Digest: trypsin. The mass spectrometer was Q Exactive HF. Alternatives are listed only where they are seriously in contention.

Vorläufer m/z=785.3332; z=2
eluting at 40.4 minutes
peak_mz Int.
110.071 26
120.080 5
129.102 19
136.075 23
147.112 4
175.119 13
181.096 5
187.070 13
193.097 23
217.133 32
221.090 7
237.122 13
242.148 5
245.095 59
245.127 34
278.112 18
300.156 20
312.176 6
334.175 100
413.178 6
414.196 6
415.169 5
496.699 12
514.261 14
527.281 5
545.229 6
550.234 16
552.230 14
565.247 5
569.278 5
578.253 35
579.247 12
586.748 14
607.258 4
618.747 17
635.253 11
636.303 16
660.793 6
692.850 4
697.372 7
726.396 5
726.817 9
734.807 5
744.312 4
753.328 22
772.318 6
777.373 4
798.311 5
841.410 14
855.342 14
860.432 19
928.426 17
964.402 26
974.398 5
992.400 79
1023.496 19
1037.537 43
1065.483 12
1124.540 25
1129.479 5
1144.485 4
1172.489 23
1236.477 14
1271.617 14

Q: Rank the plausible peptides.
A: GYGYHGYGHPM(ox)PFA
Conf.: confident, 99%

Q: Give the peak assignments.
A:
110.07 imm. H
120.08 imm. F
136.08 imm. Y
193.10 a2
217.13 int. PF-CO
221.09 b2
237.12 y2
245.10 int. PM(ox)
245.13 int. PF
278.11 b3
334.18 y3
415.17 int. GYHG
496.70 b9^2
514.26 y5-CH4SO
545.23 b10^2
565.25 y10^2
578.25 y5
607.26 a6
618.75 b11^2
635.25 b6
753.33 precursor-CH4SO^2
798.31 b7
855.34 b8
928.43 y9-CH4SO
964.40 a9
974.40 b9-H2O
992.40 b9
1065.48 y10-CH4SO
1129.48 y10
1172.49 b11-CH4SO
1236.48 b11

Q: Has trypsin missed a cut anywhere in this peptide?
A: The peptide contains none.

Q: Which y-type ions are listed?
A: y2, y3, y5 and y10.